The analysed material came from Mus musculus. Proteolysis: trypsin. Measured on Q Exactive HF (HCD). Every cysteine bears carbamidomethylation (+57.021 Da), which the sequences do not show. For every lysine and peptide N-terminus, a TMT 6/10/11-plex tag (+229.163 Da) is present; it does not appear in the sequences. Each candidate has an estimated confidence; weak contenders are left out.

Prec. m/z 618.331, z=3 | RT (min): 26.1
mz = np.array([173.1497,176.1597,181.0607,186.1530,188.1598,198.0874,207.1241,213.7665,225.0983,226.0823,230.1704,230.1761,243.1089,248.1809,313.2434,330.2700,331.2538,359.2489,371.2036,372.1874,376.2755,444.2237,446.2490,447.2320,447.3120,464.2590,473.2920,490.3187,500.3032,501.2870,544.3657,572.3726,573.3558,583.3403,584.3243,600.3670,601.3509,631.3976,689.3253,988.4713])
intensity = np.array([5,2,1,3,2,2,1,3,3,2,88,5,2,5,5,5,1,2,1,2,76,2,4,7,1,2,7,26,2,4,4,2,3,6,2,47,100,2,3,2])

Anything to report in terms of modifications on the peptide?
None.

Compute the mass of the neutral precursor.
The expression (m/z − 1.00728) × 3 evaluates to 1851.971 Da.

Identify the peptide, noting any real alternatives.
NGCQLEGPHSPAK (prob. 0.99)

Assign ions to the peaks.
376.2755 [y1], 447.3120 [y2], 544.3657 [y3], 631.3976 [y4], 689.3253 [b4], 988.4713 [b7], 359.2489 [y1-17], 230.1704 [cleaved tag]

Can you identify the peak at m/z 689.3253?
That's b4 at m/z 689.3253, in other words the first 4 residues (NGCQ), charge 1+.